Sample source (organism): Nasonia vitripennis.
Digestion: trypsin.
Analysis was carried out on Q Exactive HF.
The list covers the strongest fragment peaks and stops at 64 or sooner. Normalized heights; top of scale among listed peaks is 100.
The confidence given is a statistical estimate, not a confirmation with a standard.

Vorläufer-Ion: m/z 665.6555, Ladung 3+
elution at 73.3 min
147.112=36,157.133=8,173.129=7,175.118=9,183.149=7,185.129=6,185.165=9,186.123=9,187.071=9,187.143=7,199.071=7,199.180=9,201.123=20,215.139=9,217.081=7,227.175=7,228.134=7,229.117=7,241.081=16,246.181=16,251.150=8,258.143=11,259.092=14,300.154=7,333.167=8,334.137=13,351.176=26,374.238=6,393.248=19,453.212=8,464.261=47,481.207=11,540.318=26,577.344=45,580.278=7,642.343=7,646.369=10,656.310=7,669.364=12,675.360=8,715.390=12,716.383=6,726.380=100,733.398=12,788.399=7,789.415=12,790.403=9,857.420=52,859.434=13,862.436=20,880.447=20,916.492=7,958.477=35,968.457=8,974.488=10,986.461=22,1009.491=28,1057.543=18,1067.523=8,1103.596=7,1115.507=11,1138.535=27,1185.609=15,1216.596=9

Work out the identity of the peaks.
[(726.380, "y6"), (857.420, "y7"), (464.261, "b4"), (577.344, "b5"), (147.112, "y1"), (1009.491, "b9"), (1138.535, "b10"), (540.318, "y4"), (351.176, "b3"), (986.461, "y8"), (201.123, "internal IS"), (880.447, "b8"), (862.436, "b8-H2O"), (393.248, "y3"), (246.181, "y2"), (241.081, "internal EE-H2O"), (259.092, "internal EE"), (334.137, "internal GEF"), (669.364, "y5"), (733.398, "b7-H2O"), (481.207, "internal GEFF"), (1115.507, "y9"), (646.369, "b6-H2O"), (187.071, "internal GE"), (199.180, "internal LI-CO"), (186.123, "a2"), (968.457, "y8-H2O"), (251.150, "internal HL"), (333.167, "b3-H2O"), (199.071, "internal SE-H2O"), (173.129, "internal IS-CO"), (217.081, "internal SE"), (227.175, "internal LI")]

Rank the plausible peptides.
NVHLISSEEEMGEFFVK
Conf.: 99%